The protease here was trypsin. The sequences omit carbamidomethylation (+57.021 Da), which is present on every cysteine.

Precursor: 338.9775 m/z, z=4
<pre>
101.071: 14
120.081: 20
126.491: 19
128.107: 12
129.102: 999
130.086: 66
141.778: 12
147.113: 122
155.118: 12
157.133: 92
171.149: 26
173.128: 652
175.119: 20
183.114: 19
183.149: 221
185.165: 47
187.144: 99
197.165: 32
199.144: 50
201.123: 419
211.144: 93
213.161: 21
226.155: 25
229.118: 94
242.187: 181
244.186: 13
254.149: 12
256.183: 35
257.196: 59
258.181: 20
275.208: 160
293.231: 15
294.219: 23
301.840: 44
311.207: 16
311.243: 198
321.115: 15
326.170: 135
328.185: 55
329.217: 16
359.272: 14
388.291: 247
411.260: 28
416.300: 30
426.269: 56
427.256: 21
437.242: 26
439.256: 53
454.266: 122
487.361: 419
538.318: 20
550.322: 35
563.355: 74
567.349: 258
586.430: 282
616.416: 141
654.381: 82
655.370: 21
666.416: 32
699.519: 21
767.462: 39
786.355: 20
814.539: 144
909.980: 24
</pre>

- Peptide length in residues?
  Length: 12 residues.

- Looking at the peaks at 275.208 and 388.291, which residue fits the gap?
  Difference 113.083, in line with leucine or isoleucine (L/I) (residue mass 113.084).

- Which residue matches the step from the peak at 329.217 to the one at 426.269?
  Subtraction gives 97.052, which matches the residue mass of proline (P) (97.053).

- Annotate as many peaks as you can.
  y1-H2O 129.10; y1-NH3 130.09; y1 147.11; internal VV-CO 171.15; a2 173.13; b2-H2O 183.11; internal PI-CO 183.15; internal IV-CO 185.17; internal VV 199.14; b2 201.12; internal PI 211.14; internal IV 213.16; internal KP 226.16; internal ID 229.12; internal LK 242.19; y4++ 244.19; y2-H2O 257.20; y2-NH3 258.18; y2 275.21; b3-H2O 311.21; internal PID 326.17; internal DIV 328.19; b3 329.22; y3 388.29; b4 426.27; internal DIVV 427.26; internal PIDI 439.26; internal KPID 454.27; y4 487.36; y5 586.43; b6 654.38; y6 699.52; b7 767.46; y7 814.54

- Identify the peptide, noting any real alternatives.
  SLKPIDIVVLKK [almost certain]

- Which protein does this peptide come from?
  Septin-type G domain-containing protein (SMACR_07250, A0A8S8ZL70), residues 157 to 168.